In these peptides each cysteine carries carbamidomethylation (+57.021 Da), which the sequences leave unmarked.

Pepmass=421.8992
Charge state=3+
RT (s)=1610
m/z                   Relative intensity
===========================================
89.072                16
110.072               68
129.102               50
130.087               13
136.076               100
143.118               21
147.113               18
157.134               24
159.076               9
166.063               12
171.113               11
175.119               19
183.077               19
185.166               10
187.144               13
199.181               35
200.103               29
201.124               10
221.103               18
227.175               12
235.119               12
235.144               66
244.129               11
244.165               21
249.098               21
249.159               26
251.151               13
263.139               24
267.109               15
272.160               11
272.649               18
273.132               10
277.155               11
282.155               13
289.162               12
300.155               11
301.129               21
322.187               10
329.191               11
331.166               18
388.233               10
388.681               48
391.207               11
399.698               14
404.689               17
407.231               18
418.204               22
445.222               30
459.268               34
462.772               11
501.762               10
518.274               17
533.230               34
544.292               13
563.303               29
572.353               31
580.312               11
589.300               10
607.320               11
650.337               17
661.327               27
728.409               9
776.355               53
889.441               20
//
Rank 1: EHGLVAIHYPK (confident)
Calculated monoisotopic mass: 1262.6772 Da
Precursor mass error: -1.1 ppm
Explained intensity: 31%
Protein match: Uncharacterized protein (FRAAL1240, Q0RRB9)
Taxon: Frankia alni
Observed mass: 1262.676 Da
Residues whose order the peaks leave open: E1-H2, G3-V5
Fragment ions: y1 147.113; y2 244.165; y3 407.231; y4 544.292; y4++ 272.649; y5++ 329.191; y6 728.409; b2 267.109; b6 607.320; y1-H2O 129.102; y1-NH3 130.087; b2-H2O 249.098; b5-H2O 518.274; b9-H2O++ 501.762; internal-AIH 322.187; imm H 110.072; imm Y 136.076

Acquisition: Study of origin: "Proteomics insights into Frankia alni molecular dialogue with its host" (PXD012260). The sample originates from Frankia alni ACN14a. Conditions of this sample: strain: ACN14a. Protein cleavage by trypsin. Instrument used: Q Exactive.